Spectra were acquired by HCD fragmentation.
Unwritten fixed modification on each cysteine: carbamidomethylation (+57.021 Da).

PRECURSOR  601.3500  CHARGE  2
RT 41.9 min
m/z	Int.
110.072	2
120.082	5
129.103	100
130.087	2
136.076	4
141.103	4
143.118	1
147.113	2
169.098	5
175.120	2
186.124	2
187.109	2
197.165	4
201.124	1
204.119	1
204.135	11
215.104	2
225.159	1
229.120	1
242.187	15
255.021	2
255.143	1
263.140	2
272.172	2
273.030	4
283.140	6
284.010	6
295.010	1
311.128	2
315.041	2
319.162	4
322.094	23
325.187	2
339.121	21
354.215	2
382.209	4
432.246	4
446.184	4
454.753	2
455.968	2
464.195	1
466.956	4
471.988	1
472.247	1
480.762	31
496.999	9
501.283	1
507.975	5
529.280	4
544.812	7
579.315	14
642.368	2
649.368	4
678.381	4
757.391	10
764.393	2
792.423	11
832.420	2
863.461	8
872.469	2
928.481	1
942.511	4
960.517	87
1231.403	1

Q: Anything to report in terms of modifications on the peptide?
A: Modifications to report: none.

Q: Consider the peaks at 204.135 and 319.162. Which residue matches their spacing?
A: Gap 115.027: aspartate (D), residue mass 115.027.

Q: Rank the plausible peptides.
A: LKPANVFLDGK
Probability: 0.99

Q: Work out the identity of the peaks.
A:
| m/z | ion |
|---|---|
| 120.082 | imm. F |
| 129.103 | y1-H2O |
| 130.087 | y1-NH3 |
| 141.103 | internal PA-CO |
| 147.113 | y1 |
| 169.098 | internal PA |
| 186.124 | y2-H2O |
| 187.109 | y2-NH3 |
| 201.124 | internal LD-CO |
| 204.135 | y2 |
| 225.159 | b2-NH3 |
| 229.120 | internal LD |
| 242.187 | b2 |
| 283.140 | internal PAN |
| 319.162 | y3 |
| 382.209 | internal PANV |
| 432.246 | y4 |
| 472.247 | y9-NH3 2+ |
| 480.762 | y9 2+ |
| 529.280 | internal PANVF |
| 544.812 | y10 2+ |
| 579.315 | y5 |
| 678.381 | y6 |
| 792.423 | y7 |
| 863.461 | y8 |
| 942.511 | y9-H2O |
| 960.517 | y9 |

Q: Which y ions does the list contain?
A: y1, y2, y3, y4, y5, y6, y7, y8, y9 and y10.

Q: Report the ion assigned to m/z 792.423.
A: m/z 792.423 corresponds to y7, i.e. the last 7 residues (NVFLDGK), charge 1+.

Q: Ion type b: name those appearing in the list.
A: b2.